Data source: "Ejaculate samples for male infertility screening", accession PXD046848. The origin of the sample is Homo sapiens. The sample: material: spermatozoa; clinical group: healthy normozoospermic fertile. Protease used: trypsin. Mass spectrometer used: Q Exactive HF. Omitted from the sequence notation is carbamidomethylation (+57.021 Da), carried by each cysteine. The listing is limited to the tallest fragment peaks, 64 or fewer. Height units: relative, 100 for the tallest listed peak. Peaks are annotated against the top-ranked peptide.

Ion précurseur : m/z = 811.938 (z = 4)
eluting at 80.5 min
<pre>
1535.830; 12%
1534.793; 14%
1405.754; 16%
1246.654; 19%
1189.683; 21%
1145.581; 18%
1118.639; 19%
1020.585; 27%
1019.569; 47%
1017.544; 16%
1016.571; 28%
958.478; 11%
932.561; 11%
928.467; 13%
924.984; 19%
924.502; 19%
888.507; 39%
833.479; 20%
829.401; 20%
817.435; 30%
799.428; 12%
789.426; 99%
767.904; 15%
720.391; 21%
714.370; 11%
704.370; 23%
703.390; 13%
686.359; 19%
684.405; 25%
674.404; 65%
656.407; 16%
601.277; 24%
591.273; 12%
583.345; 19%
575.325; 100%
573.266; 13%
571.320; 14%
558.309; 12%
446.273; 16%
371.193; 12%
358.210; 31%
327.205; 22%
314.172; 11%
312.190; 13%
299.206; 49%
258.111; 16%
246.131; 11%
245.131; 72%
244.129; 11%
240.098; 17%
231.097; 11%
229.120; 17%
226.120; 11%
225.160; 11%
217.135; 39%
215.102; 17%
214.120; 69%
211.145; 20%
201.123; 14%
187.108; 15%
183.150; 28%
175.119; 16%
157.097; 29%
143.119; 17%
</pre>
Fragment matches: y3 446.273, y4 583.345, y5 720.391, y6 833.479, y7 932.561, y8 1019.569, y9 1118.639, y10 1189.683, y12 1405.754, y12++ 703.390, y13 1534.793, y13++ 767.904, y14++ 817.435, y16++ 924.502, b2 157.097, b3 214.120, b4 327.205, b6 571.320, b7 684.405, y28-H2O++ 1535.830, a4 299.206, internal PIT 312.190, internal DVV 314.172, internal LPF 358.210
Candidate: GVGLPFLPITSSDIDVVESEAVSVLHHWLK [near certain, 99%]
Mods: none | Monoisotopic mass: 3243.7180 Da | Explained intensity: 36% | Bond coverage: 17 of 29 | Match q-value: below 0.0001 | Species: Homo sapiens
Looks chimeric with: AATFEALLEQLTEQVDVPFGVR [z=3] - y1 175.119, b3 244.129, y5 575.325, b6 591.273, y7 789.426